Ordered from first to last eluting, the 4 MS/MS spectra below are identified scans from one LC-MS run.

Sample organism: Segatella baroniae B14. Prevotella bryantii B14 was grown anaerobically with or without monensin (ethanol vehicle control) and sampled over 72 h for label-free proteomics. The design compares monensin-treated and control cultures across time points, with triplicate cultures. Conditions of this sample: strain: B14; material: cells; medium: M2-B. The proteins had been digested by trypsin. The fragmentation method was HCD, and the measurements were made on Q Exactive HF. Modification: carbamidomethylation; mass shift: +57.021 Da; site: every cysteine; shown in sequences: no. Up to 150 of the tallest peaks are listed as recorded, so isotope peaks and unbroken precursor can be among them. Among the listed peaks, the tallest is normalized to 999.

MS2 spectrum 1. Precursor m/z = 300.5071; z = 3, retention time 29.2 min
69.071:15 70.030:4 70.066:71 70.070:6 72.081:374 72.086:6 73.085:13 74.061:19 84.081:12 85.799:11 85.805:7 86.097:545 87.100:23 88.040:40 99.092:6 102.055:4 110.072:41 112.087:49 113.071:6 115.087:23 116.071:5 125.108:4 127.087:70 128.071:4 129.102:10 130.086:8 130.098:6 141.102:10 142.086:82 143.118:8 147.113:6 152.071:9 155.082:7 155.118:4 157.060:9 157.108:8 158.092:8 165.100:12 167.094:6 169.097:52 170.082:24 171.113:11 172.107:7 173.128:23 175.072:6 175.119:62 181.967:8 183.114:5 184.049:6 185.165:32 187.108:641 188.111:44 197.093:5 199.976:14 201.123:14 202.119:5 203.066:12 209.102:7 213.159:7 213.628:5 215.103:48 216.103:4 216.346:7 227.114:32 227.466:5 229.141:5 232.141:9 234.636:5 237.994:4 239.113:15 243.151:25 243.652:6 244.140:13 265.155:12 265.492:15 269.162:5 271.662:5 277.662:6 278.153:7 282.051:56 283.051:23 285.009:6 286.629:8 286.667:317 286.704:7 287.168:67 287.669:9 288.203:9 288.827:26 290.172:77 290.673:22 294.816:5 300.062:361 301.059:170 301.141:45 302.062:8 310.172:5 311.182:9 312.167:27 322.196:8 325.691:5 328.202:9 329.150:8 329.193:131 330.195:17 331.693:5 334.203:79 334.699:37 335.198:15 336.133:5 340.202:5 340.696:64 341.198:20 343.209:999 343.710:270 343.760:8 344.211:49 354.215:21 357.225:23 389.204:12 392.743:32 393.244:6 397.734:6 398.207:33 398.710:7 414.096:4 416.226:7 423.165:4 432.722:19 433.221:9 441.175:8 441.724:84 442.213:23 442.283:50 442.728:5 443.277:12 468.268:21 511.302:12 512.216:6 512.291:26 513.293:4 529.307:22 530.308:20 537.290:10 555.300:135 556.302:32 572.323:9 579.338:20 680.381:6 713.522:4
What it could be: {"DVISRPGR": "very high"}
Chemical formula: C37H66N14O12
Matched intensity: 69%
Bond coverage: 7 of 7
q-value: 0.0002
Protein match: Spy-like protein (PBR_2741, D8DZ28)
Peak annotations: 343.21 [y6++] | 187.11 [a2] | 86.10 [imm(L/I)] | 72.08 [imm(V)] | 286.67 [y5++] | 343.71 [y6++ isotope] | 555.30 [y5-NH3] | 329.19 [y3] | 334.20 [y6-H2O++] | 70.07 [imm(P)] | 127.09 [internal PG-CO] | 287.17 [y5++ isotope] | 175.12 [y1] | 344.21 [y6++ 2nd isotope] | 112.09 [imm(R-NH3)] | 215.10 [b2] | 188.11 [a2 isotope] | 88.04 [a1] | 334.70 [y6-NH3++] | 185.17 [internal VI-CO] | 392.74 [y7++] | 556.30 [y5-NH3 isotope] | 312.17 [y3-NH3] | 243.15 [y4++] | 173.13 [internal IS-CO] | 357.23 [internal ISR] | 87.10 [imm(L/I) isotope] | 468.27 [y4-NH3] | 330.20 [y3 isotope] | 335.20 [y6-NH3++ isotope] | 201.12 [internal IS] | 244.14 [internal SR] | 73.09 [imm(V) isotope] | 165.10 [y3++] | 311.18 [y3-H2O] | 287.67 [y5++ 2nd isotope] | 572.32 [y5] | 232.14 [y2] | 158.09 [y1-NH3] | 157.11 [y1-H2O] | 213.16 [internal VI] | 155.08 [internal PG] | 278.15 [y5-NH3++] | 393.24 [y7++ isotope] | 243.65 [y4++ isotope] | 277.66 [y5-H2O++] | 229.14 [y6+++] | 234.64 [y4-NH3++] | 183.11 [internal IS-H2O] | 197.09 [b2-H2O]

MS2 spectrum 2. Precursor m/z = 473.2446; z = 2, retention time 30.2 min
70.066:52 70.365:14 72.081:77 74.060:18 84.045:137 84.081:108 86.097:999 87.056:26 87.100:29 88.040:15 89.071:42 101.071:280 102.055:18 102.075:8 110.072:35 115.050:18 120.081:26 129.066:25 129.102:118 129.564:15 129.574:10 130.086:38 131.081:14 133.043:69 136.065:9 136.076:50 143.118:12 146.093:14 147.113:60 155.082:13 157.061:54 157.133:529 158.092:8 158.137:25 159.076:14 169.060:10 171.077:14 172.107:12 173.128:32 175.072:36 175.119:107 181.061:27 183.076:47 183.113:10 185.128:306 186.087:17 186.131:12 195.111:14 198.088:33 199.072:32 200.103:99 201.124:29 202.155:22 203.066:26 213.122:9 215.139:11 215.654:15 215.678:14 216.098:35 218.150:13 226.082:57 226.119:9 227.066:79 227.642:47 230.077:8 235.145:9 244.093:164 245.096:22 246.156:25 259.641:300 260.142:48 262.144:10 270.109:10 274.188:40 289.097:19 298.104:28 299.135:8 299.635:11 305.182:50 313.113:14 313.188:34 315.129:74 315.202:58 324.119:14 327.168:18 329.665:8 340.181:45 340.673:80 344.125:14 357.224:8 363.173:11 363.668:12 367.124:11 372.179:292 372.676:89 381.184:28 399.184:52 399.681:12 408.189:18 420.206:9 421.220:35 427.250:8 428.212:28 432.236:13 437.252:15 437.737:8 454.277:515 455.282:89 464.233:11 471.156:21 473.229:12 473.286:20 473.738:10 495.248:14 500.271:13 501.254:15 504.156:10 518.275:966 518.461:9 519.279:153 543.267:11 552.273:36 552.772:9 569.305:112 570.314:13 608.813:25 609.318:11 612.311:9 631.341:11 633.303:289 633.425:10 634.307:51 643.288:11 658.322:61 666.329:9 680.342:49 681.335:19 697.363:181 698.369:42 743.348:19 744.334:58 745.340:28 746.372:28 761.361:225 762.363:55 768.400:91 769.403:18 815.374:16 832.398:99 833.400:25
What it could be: {"LAQDPM[+15.9949]VR": "very high"}
Chemical formula: C39H68N12O13S
Matched intensity: 74%
Bond coverage: 7 of 7
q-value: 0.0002
Protein match: Fibronectin type III domain protein (PBR_2610, D8DYW5)
Peak annotations: 86.10 [imm(L/I)] | 518.28 [y4] | 157.13 [a2] | 454.28 [y4-CH4SO] | 185.13 [b2] | 259.64 [y4++] | 372.18 [y6-H2O++] | 633.30 [y5] | 101.07 [imm(Q)] | 761.36 [y6] | 697.36 [y6-CH4SO] | 244.09 [internal QD] | 519.28 [y4 isotope] | 84.05 [imm(Q-NH3)] | 569.31 [y5-CH4SO] | 175.12 [y1] | 200.10 [internal AQ] | 832.40 [y7] | 768.40 [y7-CH4SO] | 455.28 [y4-CH4SO isotope] | 72.08 [imm(V)] | 315.13 [internal AQD] | 744.33 [y6-NH3] | 762.36 [y6 isotope] | 70.07 [imm(P)] | 634.31 [y5 isotope] | 260.14 [y4++ isotope] | 227.64 [y4-CH4SO++] | 698.37 [y6-CH4SO isotope] | 274.19 [y2] | 421.22 [y3] | 216.10 [internal QD-CO] | 313.19 [b3] | 87.10 [imm(L/I) isotope] | 381.18 [y6++] | 428.21 [b4] | 745.34 [y6-NH3 isotope] | 158.14 [a2 isotope] | 833.40 [y7 isotope] | 245.10 [internal PM[+15.9949]] | 743.35 [y6-H2O] | 408.19 [y7-NH3++] | 769.40 [y7-CH4SO isotope] | 815.37 [y7-NH3] | 88.04 [imm(D)] | 501.25 [y4-NH3] | 172.11 [internal AQ-CO] | 186.13 [b2 isotope] | 357.22 [y3-CH4SO] | 102.08 [imm(Q) isotope] | 158.09 [y1-NH3]

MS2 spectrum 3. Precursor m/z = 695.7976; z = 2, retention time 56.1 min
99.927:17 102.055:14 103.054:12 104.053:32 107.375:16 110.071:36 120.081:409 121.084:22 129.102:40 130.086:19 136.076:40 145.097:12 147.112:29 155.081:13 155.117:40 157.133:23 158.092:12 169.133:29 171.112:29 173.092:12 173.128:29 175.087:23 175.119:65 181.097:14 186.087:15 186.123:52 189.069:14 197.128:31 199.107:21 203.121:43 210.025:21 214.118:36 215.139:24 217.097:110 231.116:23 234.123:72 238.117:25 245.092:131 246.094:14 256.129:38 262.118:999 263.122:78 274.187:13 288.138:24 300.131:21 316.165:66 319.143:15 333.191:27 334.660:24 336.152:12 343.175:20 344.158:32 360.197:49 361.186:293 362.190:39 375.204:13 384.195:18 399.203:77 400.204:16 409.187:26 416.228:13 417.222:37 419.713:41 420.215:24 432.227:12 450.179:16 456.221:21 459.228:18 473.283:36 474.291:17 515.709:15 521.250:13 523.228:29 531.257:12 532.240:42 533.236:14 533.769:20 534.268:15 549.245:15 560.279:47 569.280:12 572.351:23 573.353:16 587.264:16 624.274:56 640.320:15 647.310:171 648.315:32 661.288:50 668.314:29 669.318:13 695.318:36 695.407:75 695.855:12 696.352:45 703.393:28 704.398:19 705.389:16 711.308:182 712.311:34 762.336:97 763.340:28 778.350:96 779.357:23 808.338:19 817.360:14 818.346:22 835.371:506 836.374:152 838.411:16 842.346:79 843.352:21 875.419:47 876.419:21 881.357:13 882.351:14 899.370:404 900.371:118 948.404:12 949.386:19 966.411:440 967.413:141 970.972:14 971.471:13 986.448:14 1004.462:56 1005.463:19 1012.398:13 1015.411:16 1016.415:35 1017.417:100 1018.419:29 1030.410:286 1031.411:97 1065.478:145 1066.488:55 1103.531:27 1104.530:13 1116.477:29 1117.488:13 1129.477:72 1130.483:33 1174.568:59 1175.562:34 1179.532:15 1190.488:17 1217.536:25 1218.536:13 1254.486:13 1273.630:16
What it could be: {"FNVMGMSTNSM[+15.9949]R": "very high"}
Chemical formula: C55H91N17O19S3
Matched intensity: 69%
Bond coverage: 9 of 11
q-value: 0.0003
Protein match: TonB-dependent siderophore receptor (PBR_0438, D8DUF8)
Peak annotations: 262.12 [b2] | 835.37 [y8-CH4SO] | 966.41 [y9-CH4SO] | 120.08 [imm(F)] | 899.37 [y8] | 361.19 [b3] | 1030.41 [y9] | 711.31 [y6] | 647.31 [y6-CH4SO] | 836.37 [y8-CH4SO isotope] | 1065.48 [y10-CH4SO] | 967.41 [y9-CH4SO isotope] | 245.09 [b2-NH3] | 900.37 [y8 isotope] | 1031.41 [y9 isotope] | 778.35 [y7-CH4SO] | 842.35 [y7] | 263.12 [b2 isotope] | 234.12 [a2] | 1129.48 [y10] | 175.12 [y1] | 624.27 [y5] | 1066.49 [y10-CH4SO isotope] | 186.12 [internal NV-CO] | 560.28 [y5-CH4SO] | 203.12 [internal VM-CO] | 362.19 [b3 isotope] | 214.12 [internal NV] | 712.31 [y6 isotope] | 1130.48 [y10 isotope] | 344.16 [b3-NH3] | 648.32 [y6-CH4SO isotope] | 104.05 [imm(M)] | 523.23 [y4] | 333.19 [a3] | 409.19 [y3] | 288.14 [internal VMG] | 231.12 [internal VM] | 779.36 [y7-CH4SO isotope] | 121.08 [imm(F) isotope] | 843.35 [y7 isotope] | 343.18 [b3-H2O] | 459.23 [y4-CH4SO] | 549.25 [b5] | 515.71 [y9++] | 882.35 [y8-NH3] | 246.09 [b2-NH3 isotope] | 189.07 [internal MG] | 521.25 [a5] | 1012.40 [y9-H2O] | 881.36 [y8-H2O] | 158.09 [y1-NH3]
Apparently also in the isolation window: GSPTFGQHVAVELTEDNQR (3+, m/z 695.67): 417.22 [y3] | 661.29 [y5] | 762.34 [y6] | 875.42 [y7] | 1004.46 [y8] | 1103.53 [y9] | 1174.57 [y10] | 1273.63 [y11]

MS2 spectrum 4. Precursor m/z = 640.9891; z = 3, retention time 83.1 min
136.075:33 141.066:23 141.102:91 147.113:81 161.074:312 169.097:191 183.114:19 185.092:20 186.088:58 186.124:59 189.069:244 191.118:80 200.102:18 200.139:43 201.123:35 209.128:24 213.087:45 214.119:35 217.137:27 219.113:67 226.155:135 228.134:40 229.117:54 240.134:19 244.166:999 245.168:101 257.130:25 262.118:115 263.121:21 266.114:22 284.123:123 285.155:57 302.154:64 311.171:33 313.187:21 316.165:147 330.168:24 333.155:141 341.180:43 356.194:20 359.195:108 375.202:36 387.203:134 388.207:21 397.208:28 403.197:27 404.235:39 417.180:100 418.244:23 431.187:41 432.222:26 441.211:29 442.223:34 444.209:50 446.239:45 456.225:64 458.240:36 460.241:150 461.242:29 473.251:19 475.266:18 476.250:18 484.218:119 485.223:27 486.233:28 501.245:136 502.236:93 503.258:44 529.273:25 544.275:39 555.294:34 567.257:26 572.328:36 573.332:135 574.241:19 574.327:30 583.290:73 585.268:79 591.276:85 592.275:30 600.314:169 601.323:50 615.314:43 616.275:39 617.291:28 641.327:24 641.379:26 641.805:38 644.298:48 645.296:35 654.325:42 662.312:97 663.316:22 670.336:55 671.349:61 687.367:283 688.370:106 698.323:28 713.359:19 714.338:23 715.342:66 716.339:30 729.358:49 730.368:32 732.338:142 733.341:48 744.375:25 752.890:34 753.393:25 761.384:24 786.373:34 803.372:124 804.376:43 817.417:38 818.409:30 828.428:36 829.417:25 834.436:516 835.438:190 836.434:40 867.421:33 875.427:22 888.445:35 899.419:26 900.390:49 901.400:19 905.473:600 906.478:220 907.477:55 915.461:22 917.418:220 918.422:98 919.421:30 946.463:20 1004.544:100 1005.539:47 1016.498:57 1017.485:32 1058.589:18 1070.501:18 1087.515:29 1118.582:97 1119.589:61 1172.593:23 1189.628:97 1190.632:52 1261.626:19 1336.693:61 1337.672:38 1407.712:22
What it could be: {"GMLDPAFANVAFNLTDPK": "very high"}
Chemical formula: C87H133N21O26S
Matched intensity: 75%
Bond coverage: 14 of 17
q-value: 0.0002
Protein match: Peptidyl-prolyl cis-trans isomerase family protein (PBR_2815, D8DZV4)
Peak annotations: 244.17 [y2] | 905.47 [y8] | 834.44 [y7] | 161.07 [a2] | 687.37 [y6] | 189.07 [b2] | 917.42 [b9] | 906.48 [y8 isotope] | 169.10 [internal PA] | 835.44 [y7 isotope] | 600.31 [internal PAFANV] | 460.24 [y4] | 316.17 [internal PAF] | 732.34 [b7] | 333.16 [internal FAN] | 501.25 [internal PAFAN] | 226.16 [y2-H2O] | 387.20 [internal PAFA] | 803.37 [b8] | 284.12 [internal DPA] | 262.12 [internal FN] | 359.20 [y3] | 688.37 [y6 isotope] | 245.17 [y2 isotope] | 417.18 [b4] | 1004.54 [y9] | 918.42 [b9 isotope] | 1118.58 [y10] | 1189.63 [y11] | 141.10 [internal PA-CO] | 147.11 [y1] | 191.12 [internal AF-CO] | 585.27 [b6] | 219.11 [internal AF] | 302.15 [b3] | 1336.69 [y12] | 1119.59 [y10 isotope] | 186.12 [internal NV-CO] | 186.09 [internal AN] | 285.16 [internal ANV] | 670.34 [y6-NH3] | 907.48 [y8 2nd isotope] | 229.12 [internal LD] | 1190.63 [y11 isotope] | 444.21 [internal NLTD] | 601.32 [internal PAFANV isotope] | 900.39 [b9-NH3] | 733.34 [b7 isotope] | 1005.54 [y9 isotope] | 446.24 [internal AFNL] | 213.09 [internal DP] | 341.18 [y3-H2O] | 200.14 [internal NL-CO] | 804.38 [b8 isotope] | 228.13 [internal NL] | 817.42 [y7-NH3] | 375.20 [internal FNL] | 201.12 [internal LD-CO] | 214.12 [internal NV] | 888.45 [y8-NH3] | 752.89 [y14++] | 919.42 [b9 2nd isotope] | 1087.52 [b11] | 461.24 [y4 isotope] | 397.21 [internal LDPA] | 567.26 [b6-H2O] | 432.22 [internal FANV] | 753.39 [y14++ isotope] | 744.38 [y14-NH3++] | 330.17 [internal LTD] | 1172.59 [y11-NH3] | 263.12 [internal FN isotope] | 388.21 [internal PAFA isotope] | 185.09 [internal DP-CO] | 356.19 [internal ANVA] | 901.40 [b9-NH3 isotope] | 476.25 [internal FNLT] | 1070.50 [b11-NH3]